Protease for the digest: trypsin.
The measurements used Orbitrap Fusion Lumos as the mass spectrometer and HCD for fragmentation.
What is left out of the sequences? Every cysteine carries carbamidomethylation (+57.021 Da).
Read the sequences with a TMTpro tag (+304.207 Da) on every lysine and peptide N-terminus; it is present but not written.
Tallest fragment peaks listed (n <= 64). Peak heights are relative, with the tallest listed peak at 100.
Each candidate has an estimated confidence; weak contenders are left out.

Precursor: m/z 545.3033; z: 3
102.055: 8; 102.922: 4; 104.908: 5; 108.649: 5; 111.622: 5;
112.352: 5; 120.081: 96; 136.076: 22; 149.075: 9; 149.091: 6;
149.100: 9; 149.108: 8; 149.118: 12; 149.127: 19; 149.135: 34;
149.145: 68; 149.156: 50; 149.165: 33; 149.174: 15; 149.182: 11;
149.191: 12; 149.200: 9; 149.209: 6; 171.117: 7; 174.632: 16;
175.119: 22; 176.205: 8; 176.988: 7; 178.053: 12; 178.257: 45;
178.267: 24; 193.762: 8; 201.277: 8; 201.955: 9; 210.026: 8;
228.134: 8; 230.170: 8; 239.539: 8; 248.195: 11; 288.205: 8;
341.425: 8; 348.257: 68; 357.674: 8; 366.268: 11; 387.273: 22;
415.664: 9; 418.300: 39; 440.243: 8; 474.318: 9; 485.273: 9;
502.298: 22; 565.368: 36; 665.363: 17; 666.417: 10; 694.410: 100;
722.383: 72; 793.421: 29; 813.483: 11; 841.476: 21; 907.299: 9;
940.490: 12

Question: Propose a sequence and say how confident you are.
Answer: LFEFAGYDVLR
Confidence: 0.99
Competing matches: -

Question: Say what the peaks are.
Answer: b3+ (694.410), immonium F (120.081), y6+ (722.383), b1+ (418.300), b2+ (565.368), y7+ (793.421), y1+ (175.119), y4+ (502.298), immonium Y (136.076), y3+ (387.273), b4+ (841.476), y5+ (665.363), y8+ (940.490), a4+ (813.483), a3+ (666.417), y4-NH3+ (485.273), immonium E (102.055), y2+ (288.205)

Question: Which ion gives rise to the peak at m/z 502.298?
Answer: The ion y4+ accounts for m/z 502.298: the last 4 residues (DVLR), charge 1+.

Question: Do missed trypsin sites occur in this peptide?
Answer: It has none.